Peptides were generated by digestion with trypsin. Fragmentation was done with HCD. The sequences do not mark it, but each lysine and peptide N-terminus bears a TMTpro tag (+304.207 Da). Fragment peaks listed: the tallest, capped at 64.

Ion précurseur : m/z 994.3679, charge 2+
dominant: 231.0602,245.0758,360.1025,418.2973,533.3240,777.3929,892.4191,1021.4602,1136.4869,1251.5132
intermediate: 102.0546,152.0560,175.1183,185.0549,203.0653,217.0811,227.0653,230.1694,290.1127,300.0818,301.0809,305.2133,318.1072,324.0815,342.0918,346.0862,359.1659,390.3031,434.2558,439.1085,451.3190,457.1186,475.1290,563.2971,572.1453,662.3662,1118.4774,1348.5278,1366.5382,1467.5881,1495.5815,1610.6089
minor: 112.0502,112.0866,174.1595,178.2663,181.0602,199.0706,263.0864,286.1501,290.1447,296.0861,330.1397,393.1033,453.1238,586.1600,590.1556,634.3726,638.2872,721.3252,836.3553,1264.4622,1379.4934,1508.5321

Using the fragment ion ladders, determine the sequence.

The precursor has m/z 994.3679 and charge 2+, which gives a neutral mass of 1986.721 Da.

b series | from N-terminus | start H+ (1.007):
b1 418.2973: +417.2900 = L/I with the terminal +304.21
b2 533.3240: +115.0267 = D
b3 662.3662: +129.0422 = E
b4 777.3929: +115.0267 = D
b5 892.4191: +115.0262 = D
b6 1021.4602: +129.0411 = E
b7 1136.4869: +115.0267 = D
b8 1251.5132: +115.0263 = D
b9 1366.5382: +115.0250 = D
b10 1495.5815: +129.0433 = E
b11 1610.6089: +115.0274 = D
From the final b ion to the whole peptide (MH+ minus water): 359.11 = an unread stretch

That gives LDEDDEDDDED(359.11 Da); these steps do not settle the rest. L is written for L/I.

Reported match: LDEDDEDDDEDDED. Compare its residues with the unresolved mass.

DED accounts for the 359.11 gap (calc. 359.096).
Its calculated mass is 1986.715 Da, and the precursor gives 1986.721.

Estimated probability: 0.99
Peaks accounted for:
| m/z | ion |
|---|---|
| 245.0758 | y2-H2O |
| 892.4191 | b5 |
| 777.3929 | b4 |
| 1021.4602 | b6 |
| 533.3240 | b2 |
| 1136.4869 | b7 |
| 418.2973 | b1 |
| 231.0602 | DD internal |
| 360.1025 | y3-H2O |
| 1251.5132 | b8 |
| 1366.5382 | b9 |
| 662.3662 | b3 |
| 102.0546 | E immonium |
| 305.2133 | whole tag |
| 203.0653 | DD-CO internal |
| 1495.5815 | b10 |
| 475.1290 | y4-H2O |
| 390.3031 | a1 |
| 346.0862 | DDD internal |
| 1610.6089 | b11 |
| 1467.5881 | a10 |
| 1118.4774 | b7-H2O |
| 1348.5278 | b9-H2O |
| 263.0864 | y2 |
| 634.3726 | a3 |